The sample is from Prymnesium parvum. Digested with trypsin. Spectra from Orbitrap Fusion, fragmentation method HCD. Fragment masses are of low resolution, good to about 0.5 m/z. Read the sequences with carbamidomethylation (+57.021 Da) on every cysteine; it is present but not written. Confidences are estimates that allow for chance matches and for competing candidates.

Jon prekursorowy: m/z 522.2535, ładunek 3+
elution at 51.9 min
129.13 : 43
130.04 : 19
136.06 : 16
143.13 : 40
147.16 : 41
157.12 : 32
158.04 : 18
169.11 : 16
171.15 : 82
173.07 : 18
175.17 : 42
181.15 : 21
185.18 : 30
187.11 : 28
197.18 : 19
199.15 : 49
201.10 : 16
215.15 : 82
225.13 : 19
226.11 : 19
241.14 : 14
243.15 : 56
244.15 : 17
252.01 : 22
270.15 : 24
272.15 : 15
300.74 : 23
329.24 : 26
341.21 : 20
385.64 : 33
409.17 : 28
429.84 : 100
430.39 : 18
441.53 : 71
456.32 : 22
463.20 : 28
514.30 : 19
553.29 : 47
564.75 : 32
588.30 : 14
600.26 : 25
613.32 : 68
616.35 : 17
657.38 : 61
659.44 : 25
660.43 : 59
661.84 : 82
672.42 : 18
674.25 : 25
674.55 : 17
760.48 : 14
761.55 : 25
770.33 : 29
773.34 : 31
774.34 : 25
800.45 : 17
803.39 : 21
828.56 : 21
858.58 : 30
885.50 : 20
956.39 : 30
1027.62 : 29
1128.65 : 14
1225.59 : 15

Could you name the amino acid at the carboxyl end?
Arginine (R).

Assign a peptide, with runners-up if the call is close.
LEPPTAADLGHCQR (very strong)

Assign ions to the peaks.
y1 at 175.17; y3 at 463.20; y4 at 600.26; y4++ at 300.74; y5 at 657.38; y5++ at 329.24; y6 at 770.33; y6++ at 385.64; y7 at 885.50; y8 at 956.39; y9 at 1027.62; y9++ at 514.30; y10 at 1128.65; y10++ at 564.75; y11 at 1225.59; y11++ at 613.32; y12++ at 661.84; y12+++ at 441.53; b2 at 243.15; y1-H2O at 157.12; b2-H2O at 225.13; a2 at 215.15